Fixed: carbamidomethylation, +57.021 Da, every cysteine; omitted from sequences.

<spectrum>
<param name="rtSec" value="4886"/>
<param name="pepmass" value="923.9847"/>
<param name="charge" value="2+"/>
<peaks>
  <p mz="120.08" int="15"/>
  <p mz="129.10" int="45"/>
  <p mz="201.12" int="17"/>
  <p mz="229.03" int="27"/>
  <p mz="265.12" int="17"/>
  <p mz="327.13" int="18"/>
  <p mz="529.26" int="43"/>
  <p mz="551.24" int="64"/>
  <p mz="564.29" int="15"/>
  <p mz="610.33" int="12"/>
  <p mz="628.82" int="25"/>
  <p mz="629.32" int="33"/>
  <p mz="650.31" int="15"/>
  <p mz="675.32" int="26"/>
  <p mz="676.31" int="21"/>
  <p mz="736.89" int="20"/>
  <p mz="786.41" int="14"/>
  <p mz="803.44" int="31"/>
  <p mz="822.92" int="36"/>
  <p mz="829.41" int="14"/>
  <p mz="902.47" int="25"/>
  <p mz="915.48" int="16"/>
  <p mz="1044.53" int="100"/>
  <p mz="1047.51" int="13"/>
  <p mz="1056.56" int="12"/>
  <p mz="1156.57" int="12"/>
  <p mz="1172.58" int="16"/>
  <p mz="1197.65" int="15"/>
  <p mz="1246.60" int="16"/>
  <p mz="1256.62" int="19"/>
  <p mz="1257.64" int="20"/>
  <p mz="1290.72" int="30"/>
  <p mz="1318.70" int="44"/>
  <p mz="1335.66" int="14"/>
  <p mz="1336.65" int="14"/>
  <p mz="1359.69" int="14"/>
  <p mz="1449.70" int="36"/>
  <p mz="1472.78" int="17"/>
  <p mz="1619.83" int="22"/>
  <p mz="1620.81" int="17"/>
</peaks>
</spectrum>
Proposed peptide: no reliable match
Observed mass: 1845.955 Da

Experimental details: Sample species: Homo sapiens. Sample conditions: material: frontal cortex; clinical group: Alzheimer's disease. The protease here was Lys-N. Note that the data were acquired on Orbitrap Eclipse with HCD fragmentation.